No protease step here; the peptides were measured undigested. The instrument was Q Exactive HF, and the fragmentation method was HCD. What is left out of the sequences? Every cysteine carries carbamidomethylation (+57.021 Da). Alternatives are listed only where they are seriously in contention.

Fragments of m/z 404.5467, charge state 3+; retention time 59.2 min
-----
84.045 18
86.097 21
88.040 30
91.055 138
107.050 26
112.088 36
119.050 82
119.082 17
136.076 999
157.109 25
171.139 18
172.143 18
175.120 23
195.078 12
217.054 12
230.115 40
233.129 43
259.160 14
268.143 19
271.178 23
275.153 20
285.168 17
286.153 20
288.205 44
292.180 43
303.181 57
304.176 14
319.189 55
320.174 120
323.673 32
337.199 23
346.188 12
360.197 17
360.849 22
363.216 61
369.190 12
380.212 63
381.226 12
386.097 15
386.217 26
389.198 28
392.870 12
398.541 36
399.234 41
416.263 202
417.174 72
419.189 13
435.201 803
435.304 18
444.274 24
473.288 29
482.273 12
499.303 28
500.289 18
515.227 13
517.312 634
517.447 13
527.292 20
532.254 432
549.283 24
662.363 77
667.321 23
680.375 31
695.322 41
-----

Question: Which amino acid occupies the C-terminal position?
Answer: Leucine or isoleucine, L/I.

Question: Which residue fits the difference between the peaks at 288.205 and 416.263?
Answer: The gap comes to 128.058. The residue that fits is glutamine (Q), residue mass 128.059.

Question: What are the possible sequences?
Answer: RYDPYTQRI
Estimated probability: 0.99

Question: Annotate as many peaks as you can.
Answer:
288.21	y2
416.26	y3
517.31	y4
259.16	y4²⁺
680.38	y5
320.17	b2
435.20	b3
532.25	b4
695.32	b5
271.18	y2-NH3
399.23	y3-NH3
499.30	y4-H2O
500.29	y4-NH3
662.36	y5-H2O
380.21	y6-H2O²⁺
515.23	b4-NH3
292.18	a2
667.32	a5
398.54	parent-H2O³⁺
230.12	int TQ
285.17	int QR
386.22	int TQR
549.28	int YTQR
84.05	imm(Q-NH3)
86.10	imm(L/I)
88.04	imm(D)
112.09	imm(R-NH3)
136.08	imm(Y)

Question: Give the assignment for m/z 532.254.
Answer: The identity of the m/z 532.254 peak is b4: the first 4 residues (RYDP), charge 1+.

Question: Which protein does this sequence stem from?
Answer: Phenylalanine-4-hydroxylase (PAH, P00439), residues 413 to 421.

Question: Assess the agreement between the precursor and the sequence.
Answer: By calculation the m/z is 404.5438, which means an error of +7.3 ppm.

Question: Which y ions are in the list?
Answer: y2, y3, y4 and y5.